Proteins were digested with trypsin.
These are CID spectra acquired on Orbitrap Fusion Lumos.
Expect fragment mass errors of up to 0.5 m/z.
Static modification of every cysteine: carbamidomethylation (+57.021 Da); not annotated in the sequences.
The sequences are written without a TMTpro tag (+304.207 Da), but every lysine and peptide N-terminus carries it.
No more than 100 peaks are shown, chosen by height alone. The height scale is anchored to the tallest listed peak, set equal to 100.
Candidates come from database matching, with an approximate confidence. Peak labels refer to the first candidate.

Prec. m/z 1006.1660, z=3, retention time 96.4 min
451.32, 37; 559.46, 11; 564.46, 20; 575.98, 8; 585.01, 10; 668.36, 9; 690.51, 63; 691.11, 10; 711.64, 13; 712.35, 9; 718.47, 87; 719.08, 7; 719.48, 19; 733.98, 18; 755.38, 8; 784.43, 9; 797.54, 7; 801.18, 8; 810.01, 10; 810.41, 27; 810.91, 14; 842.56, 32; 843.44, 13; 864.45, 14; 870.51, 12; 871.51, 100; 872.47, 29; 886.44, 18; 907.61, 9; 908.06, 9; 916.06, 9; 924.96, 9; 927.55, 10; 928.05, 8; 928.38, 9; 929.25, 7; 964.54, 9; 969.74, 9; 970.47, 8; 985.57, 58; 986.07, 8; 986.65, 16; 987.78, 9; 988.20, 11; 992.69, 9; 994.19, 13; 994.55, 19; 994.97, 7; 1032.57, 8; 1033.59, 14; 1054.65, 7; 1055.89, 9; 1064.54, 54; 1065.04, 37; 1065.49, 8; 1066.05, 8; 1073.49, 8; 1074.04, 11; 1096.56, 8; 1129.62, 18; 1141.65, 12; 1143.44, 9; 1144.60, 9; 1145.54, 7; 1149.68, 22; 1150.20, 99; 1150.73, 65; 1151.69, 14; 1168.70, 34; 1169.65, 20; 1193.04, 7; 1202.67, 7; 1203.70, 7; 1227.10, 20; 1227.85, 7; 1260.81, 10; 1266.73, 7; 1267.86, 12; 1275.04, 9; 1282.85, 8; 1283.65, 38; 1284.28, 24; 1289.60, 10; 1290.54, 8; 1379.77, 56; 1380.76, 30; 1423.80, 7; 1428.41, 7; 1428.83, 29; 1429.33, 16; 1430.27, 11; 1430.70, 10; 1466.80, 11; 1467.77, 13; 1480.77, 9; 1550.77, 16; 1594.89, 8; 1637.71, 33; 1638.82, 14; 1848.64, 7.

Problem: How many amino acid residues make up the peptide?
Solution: It contains 21 residues.

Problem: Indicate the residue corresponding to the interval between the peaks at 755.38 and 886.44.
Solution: That is a gap of 131.06, so it matches methionine (M) (residue mass 131.04).

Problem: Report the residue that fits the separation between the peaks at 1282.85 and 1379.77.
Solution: Taking the difference yields 96.92, in agreement with proline (P), residue mass 97.05.

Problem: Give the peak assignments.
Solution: y1 (451.32), y2 (564.46), y7++ (585.01), b3 (668.36), y9++ (690.51), y10++ (733.98), b4 (755.38), y11++ (784.43), b12-H2O++ (810.41), y12++ (864.45), y4 (871.51), y4 M+1 (872.47), b5 (886.44), b14-H2O++ (916.06), b14++ (924.96), b15-H2O++ (964.54), y5 (970.47), b6 (985.57), y14++ (988.20), y6-NH3 (1054.65), b17-H2O++ (1064.54), b17++ (1073.49), b8 (1129.62), b18-H2O++ (1144.60), y7 (1168.70), y7 M+1 (1169.65), b19++ (1227.10), y8 (1282.85), b20++ (1283.65), b9 (1289.60), b9 M+1 (1290.54), y9 (1379.77), y9 M+1 (1380.76), y10 (1466.80), y10 M+1 (1467.77), b11 (1550.77), b12 (1637.71), b12 M+1 (1638.82)

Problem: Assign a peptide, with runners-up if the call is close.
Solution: SYLSMVGSCCTSPNPTVCFLK (very high, 99%)

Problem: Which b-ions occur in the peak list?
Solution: b3, b4, b5, b6, b8, b9, b11, b12, b14, b17, b19 and b20.

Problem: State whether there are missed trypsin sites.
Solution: Count: 0.

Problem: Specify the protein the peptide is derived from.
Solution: Vitamin D-binding protein (GC, Q3MHN5, Bos taurus), residues 181 to 201.

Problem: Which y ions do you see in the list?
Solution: y1, y2, y4, y5, y7, y8, y9, y10, y11, y12 and y14.